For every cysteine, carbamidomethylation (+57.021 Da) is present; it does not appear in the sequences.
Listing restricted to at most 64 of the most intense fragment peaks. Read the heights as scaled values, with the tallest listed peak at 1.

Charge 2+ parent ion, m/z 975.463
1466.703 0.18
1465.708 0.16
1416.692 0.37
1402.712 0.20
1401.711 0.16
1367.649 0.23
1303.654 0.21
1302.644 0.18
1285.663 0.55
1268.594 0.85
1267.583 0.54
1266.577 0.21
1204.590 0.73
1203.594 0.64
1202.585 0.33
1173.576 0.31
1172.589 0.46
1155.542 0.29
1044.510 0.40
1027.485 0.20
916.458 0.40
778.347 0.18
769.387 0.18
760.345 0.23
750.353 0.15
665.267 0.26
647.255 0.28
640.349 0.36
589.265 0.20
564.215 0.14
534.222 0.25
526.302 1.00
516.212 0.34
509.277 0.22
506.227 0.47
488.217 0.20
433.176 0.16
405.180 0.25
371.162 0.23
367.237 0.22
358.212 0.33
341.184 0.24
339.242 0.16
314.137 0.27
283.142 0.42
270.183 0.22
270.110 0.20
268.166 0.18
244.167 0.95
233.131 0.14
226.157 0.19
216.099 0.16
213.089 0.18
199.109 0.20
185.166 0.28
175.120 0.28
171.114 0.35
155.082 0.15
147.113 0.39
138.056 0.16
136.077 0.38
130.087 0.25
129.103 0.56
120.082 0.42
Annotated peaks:
* 147.113 = y1
* 244.167 = y2
* 358.212 = y3
* 526.302 = y5
* 640.349 = y6
* 769.387 = y7
* 916.458 = y8
* 1044.510 = y9
* 1172.589 = y10
* 1285.663 = y11
* 1416.692 = y12
* 199.109 = b2
* 314.137 = b3
* 371.162 = b4
* 534.222 = b5
* 665.267 = b6
* 778.347 = b7
* 129.103 = y1-H2O
* 130.087 = y1-NH3
* 226.157 = y2-H2O
* 341.184 = y3-NH3
* 509.277 = y5-NH3
* 1027.485 = y9-NH3
* 1155.542 = y10-NH3
* 516.212 = b5-H2O
* 647.255 = b6-H2O
* 760.345 = b7-H2O
* 171.114 = a2
* 506.227 = a5
* 750.353 = a7
* 213.089 = internal PN(+0.98)
* 270.110 = internal PN(+0.98)G
* 283.142 = internal NPA
* 405.180 = internal QFE
* 433.176 = internal PN(+0.98)GY
* 488.217 = internal FENP
* 564.215 = internal PN(+0.98)GYM
* 120.082 = imm F
* 136.077 = imm Y
Candidate peptides:
1. TPN(+0.98)GYMLQQFENPANPK | 0.99
Mods: deamidation on N3
Molecular formula: C86H128N22O28S
Matched intensity: 64%
Measured neutral mass: 1948.911 Da
Order not fixed by the main ion series: T1-P2, P13-A14

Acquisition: Derived from Arabidopsis thaliana. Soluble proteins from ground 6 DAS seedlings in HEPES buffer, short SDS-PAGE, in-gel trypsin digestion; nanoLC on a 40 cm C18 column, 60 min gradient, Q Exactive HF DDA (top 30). The digest was prepared with trypsin.